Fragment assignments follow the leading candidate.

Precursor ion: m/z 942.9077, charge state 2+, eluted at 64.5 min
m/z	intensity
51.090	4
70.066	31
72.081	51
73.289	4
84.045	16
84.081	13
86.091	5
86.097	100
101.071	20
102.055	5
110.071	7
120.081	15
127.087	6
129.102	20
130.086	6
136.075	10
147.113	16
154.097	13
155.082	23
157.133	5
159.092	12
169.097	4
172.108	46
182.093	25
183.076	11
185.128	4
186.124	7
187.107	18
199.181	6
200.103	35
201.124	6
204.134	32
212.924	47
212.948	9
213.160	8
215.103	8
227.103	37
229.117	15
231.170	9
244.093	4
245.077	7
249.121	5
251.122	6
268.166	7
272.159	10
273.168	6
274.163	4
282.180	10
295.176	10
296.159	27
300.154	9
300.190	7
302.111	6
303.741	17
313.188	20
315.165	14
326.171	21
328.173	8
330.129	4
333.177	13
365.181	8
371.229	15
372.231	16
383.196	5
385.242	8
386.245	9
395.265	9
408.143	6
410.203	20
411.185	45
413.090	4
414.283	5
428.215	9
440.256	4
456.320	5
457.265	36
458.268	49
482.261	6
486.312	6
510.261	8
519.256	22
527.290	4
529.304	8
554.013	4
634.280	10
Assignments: 147.113 = y1 +K | 204.134 = y2 +G | 333.177 = y3 +E | 519.256 = y4 +W | 634.280 = y5 +D | 200.103 = b2 +QA | 313.188 = b3 +L | 428.215 = b4 +D | 129.102 = y1-H2O | 130.086 = y1-NH3 | 186.124 = y2-H2O | 187.107 = y2-NH3 | 315.165 = y3-H2O | 182.093 = b2-H2O | 183.076 = b2-NH3 | 295.176 = b3-H2O | 296.159 = b3-NH3 | 410.203 = b4-H2O | 411.185 = b4-NH3 | 510.261 = b5-NH3 | 101.071 = a1 | 172.108 = a2 | 157.133 = internal AL-CO | 185.128 = internal AL | 201.124 = internal LD-CO | 215.103 = internal DV | 229.117 = internal LD | 245.077 = internal DE | 300.154 = internal ALD | 302.111 = internal WD | 330.129 = internal DVD | 408.143 = internal DEY | 72.081 = immonium V | 84.045 = immonium E-H2O | 84.081 = immonium K-NH3 | 86.097 = immonium L/I | 102.055 = immonium E | 136.075 = immonium Y | 159.092 = immonium W
Peptide: QALDVDEYMWDWEGK
How sure: 99%
Mass error: -1.5 ppm | Matched intensity: 57% | Cleavages seen: 8 of 14 | Protein's organism: Fructobacillus tropaeoli | Measured neutral mass: 1883.801 Da | Specificity: one end was not made by the enzyme | Order not shown by the fragments: Q1-A2, V5-W10

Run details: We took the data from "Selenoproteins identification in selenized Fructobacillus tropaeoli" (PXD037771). The sample was obtained from Fructobacillus tropaeoli. Conditions of this sample: strain: CRL 2034; material: cell-free extract; medium: MRSf; time: 24 h growth; extract: size-exclusion chromatography selenium peak fraction, trypsin digest. Digestion: trypsin. Recorded with HCD fragmentation (instrument: Q Exactive HF).